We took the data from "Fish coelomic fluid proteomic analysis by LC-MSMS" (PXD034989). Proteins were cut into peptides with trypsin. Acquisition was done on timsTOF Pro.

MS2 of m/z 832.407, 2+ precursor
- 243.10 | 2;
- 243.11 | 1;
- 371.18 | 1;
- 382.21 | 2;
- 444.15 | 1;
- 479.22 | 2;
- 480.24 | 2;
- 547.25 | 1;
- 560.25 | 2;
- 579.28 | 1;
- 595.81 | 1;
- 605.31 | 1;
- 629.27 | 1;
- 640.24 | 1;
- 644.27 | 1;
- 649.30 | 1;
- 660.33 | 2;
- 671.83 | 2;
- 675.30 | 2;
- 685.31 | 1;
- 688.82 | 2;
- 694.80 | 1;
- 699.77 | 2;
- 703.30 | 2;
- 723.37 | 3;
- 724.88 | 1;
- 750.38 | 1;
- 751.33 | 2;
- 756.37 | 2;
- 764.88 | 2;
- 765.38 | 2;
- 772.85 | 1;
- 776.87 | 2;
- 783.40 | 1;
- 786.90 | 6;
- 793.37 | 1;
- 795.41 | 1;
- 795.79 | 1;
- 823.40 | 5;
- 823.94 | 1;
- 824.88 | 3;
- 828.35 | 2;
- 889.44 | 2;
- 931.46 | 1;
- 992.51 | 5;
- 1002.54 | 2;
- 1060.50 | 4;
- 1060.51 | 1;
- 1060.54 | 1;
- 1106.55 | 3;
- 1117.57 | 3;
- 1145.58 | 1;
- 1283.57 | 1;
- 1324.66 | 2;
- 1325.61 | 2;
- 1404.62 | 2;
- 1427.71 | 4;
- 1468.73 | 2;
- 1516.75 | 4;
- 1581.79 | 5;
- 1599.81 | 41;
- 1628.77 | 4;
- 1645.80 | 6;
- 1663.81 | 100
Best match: M(ox)ATNLDIREPSC(cam)LK
ID confidence: strong, 90%
Molecular formula: C68H118N20O24S2
Matched intensity: 48%
Backbone bonds with an ion: 8 of 13
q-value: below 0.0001
Ion assignments: 1002.54 y8 | 1117.57 y9 | 723.37 y12++ | 1516.75 y13 | 547.25 b5 | 931.46 b8 | 1060.51 b9 | 579.28 b10++ | 1404.62 b12 | 1427.71 y12-H2O | 750.38 y13-NH3++ | 644.27 b6-H2O | 823.40 parent-H2O++ | 1663.81 parent